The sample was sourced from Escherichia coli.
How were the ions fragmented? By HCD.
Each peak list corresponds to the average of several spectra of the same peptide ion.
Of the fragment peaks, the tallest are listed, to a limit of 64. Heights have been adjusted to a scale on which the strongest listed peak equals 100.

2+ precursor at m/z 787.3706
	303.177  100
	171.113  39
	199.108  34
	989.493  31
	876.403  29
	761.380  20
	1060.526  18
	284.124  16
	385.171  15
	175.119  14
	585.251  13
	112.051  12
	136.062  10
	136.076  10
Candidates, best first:
- TPADEALDTELN[Deamidated]QR: 0.99
Mods: deamidation on N12; Intensity explained: 91%; Bonds covered: 8 of 13; Organism: Escherichia coli
Peak assignments:
ion	m/z
y2	303.177
a2	171.113
b2	199.108
y8	989.493
y7	876.403
y6	761.380
y9	1060.526
int(PAD)	284.124
b4	385.171
y1	175.119
b6	585.251